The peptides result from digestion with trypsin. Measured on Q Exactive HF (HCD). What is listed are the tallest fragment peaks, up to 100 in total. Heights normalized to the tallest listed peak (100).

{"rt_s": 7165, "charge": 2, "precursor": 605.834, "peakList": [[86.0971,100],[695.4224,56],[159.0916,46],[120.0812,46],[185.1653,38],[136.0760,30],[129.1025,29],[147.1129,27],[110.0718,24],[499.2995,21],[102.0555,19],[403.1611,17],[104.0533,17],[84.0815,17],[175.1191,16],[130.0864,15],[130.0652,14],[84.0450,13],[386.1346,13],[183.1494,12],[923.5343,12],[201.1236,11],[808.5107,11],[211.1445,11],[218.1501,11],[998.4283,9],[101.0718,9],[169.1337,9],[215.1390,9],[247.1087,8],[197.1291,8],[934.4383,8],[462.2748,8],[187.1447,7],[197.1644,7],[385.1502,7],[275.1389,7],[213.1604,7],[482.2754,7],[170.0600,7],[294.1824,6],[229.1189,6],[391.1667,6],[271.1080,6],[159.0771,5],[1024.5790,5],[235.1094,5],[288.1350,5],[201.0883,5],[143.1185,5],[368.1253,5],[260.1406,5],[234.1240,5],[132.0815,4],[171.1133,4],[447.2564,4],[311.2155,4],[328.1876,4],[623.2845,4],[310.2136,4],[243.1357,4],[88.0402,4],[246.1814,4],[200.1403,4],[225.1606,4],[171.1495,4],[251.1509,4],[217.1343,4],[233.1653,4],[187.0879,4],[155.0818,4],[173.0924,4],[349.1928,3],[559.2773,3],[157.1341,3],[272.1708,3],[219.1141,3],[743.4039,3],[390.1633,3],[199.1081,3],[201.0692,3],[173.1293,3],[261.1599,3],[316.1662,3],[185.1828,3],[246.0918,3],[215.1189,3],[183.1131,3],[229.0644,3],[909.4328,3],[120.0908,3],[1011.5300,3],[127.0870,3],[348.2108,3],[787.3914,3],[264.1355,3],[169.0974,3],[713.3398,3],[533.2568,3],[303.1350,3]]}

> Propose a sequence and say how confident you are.
- WTDLPVPINR: 99%

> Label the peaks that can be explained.
175.12 is y1 | 499.30 is y4 | 695.42 is y6 | 348.21 is y6(2+) | 808.51 is y7 | 923.53 is y8 | 462.27 is y8(2+) | 1024.58 is y9 | 288.14 is b2 | 403.16 is b3 | 482.28 is y4-NH3 | 385.15 is b3-H2O | 260.14 is a2 | 294.18 is internal-PVP | 310.21 is internal-LPV | 86.10 is imm. L/I | 88.04 is imm. D | 159.09 is imm. W

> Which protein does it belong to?
3-hydroxyanthranilate 3,4-dioxygenase (haao-1, Q19341, Caenorhabditis elegans), residues 176 to 185.

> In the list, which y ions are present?
y1, y4, y6, y7, y8 and y9.

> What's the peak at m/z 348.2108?
Ion: y6(2+). m/z: 348.2108. Corresponds to the last 6 residues (PVPINR), charge 2+.